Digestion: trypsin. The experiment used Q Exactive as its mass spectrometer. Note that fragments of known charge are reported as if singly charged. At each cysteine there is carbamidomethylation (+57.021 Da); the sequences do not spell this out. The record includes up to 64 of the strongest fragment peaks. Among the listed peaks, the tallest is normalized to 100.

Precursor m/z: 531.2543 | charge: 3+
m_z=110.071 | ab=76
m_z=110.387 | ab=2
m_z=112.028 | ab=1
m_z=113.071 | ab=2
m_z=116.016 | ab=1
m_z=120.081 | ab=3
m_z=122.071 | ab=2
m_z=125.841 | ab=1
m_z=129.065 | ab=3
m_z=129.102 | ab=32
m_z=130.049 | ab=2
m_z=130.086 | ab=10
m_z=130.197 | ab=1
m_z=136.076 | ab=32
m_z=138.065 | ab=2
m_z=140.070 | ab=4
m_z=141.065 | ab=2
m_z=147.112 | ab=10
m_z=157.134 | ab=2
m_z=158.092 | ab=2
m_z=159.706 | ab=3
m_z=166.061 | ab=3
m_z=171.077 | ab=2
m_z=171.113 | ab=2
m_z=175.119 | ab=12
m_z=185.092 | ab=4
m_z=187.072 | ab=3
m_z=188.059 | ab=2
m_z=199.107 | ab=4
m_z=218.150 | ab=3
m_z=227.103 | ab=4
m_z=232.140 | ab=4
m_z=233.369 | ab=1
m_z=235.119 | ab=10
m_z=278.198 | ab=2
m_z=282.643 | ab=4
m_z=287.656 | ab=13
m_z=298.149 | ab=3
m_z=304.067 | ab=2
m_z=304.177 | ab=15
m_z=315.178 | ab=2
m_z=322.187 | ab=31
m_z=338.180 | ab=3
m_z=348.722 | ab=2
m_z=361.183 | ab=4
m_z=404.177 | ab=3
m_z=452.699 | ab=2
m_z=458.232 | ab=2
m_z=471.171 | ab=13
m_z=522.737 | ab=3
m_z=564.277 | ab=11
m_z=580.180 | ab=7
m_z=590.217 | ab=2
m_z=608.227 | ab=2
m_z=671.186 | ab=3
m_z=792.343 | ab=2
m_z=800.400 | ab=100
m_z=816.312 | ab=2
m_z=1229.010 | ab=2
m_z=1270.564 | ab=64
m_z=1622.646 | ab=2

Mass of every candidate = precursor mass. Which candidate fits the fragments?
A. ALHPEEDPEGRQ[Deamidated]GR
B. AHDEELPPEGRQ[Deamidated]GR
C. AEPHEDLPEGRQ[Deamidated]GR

A. Matched b and y ion counts: 8 for A, 6 for B and 6 for C.

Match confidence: 0.99
Peaks accounted for: y1+ +R at 175.119, y2+ +G at 232.140, y3+ +Q[Deamidated] at 361.183, y5++ +GR at 287.656, y7+ +PE at 800.400, y9++ +ED at 522.737, y11+ +PE at 1270.564, b3+ +ALH at 322.187, y1-NH3+ at 158.092, b3-H2O+ at 304.177, a2+ at 157.134, int. EG at 187.072, int. PE-CO at 199.107, int. PE at 227.103, int. HP at 235.119, int. PEED at 471.171, H immonium at 110.071